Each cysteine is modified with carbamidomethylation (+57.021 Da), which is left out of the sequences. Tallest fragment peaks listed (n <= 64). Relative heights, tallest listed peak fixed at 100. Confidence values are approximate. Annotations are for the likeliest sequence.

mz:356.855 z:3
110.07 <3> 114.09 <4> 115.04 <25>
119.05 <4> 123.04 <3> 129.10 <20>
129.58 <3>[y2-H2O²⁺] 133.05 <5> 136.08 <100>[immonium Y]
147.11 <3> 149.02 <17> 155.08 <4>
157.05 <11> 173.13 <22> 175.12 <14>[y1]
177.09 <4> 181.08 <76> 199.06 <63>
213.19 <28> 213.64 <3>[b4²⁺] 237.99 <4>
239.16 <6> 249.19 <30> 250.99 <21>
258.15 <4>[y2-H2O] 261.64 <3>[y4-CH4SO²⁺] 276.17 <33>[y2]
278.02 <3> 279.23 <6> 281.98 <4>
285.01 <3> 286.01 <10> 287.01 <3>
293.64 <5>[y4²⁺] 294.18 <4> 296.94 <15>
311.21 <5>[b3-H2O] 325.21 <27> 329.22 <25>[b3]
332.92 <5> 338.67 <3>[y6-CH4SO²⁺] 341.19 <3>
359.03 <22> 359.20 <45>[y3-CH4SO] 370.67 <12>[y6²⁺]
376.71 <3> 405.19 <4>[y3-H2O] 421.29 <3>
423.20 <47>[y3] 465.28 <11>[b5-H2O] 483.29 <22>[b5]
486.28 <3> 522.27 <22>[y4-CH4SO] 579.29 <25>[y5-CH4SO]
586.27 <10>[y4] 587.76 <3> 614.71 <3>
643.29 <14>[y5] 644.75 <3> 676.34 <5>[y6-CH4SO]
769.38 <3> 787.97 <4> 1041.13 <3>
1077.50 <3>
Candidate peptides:
  KSLPGYM[+15.9949]TR (prob. 99%)
Mods: oxidation on M7
Monoisotopic mass: 1067.5434 Da
Matched intensity: 46%
Source protein: Isocitrate dehydrogenase [NAD] subunit beta, mitochondrial (IDH3B, O43837)
Position in protein: 146-154
Order not fixed by the main ion series: K1-L3

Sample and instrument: The sample is from Homo sapiens. The technique used to fragment the peptides was HCD.